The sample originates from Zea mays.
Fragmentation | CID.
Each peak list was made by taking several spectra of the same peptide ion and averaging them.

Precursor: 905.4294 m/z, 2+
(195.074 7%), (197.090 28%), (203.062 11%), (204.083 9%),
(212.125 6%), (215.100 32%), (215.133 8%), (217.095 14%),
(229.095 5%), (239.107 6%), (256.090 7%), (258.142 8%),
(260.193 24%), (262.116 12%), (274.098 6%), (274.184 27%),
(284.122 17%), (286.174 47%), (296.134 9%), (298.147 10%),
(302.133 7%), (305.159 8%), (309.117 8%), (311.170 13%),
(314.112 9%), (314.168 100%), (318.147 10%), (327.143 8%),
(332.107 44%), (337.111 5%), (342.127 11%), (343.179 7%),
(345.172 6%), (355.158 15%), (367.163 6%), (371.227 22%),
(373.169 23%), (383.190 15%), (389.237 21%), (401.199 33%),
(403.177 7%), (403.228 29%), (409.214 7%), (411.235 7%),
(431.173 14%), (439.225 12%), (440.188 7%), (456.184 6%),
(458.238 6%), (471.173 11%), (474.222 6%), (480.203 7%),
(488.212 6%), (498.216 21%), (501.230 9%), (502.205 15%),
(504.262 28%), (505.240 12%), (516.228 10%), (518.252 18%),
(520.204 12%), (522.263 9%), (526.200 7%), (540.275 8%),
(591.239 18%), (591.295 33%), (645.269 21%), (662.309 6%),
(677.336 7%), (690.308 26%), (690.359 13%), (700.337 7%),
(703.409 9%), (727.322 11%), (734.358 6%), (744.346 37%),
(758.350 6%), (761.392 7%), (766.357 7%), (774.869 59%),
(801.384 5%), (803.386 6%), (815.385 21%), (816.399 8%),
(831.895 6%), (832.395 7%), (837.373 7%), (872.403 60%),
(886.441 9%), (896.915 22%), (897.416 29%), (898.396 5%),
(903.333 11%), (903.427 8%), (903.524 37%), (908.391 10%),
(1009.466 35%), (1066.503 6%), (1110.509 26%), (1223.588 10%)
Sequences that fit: {"FNPNNLTHGAPEDEVR": 0.99}
Mods: none
Intensity explained: 36%
Backbone bonds with an ion: 11 of 15
Residues whose order the peaks leave open: P3-N5, P11-E12, V15-R16
Fragment matches: 262.12 [b2]; 274.18 [y2]; 296.13 [int THG]; 342.13 [int PED]; 355.16 [int GAPE]; 403.23 [y3]; 409.21 [int LTHG]; 439.23 [int PNNL]; 440.19 [int NPNN]; 456.18 [b4-17]; 471.17 [int PEDE]; 501.23 [y4-17]; 505.24 [y9^2]; 518.25 [y4]; 540.28 [int PNNLT]; 677.34 [int PNNLTH]; 700.34 [b6]; 727.32 [y6-17]; 744.35 [y6]; 766.36 [y14-17^2]; 774.87 [y14^2]; 801.38 [b7]; 815.39 [y7]; 816.40 [y7+i]; 831.90 [y15^2]; 832.40 [y15^2+i]; 872.40 [y8]; 896.92 [precursor-17^2]; 897.42 [precursor-17^2+i]; 1009.47 [y9]; 1066.50 [b10]; 1110.51 [y10]; 1223.59 [y11]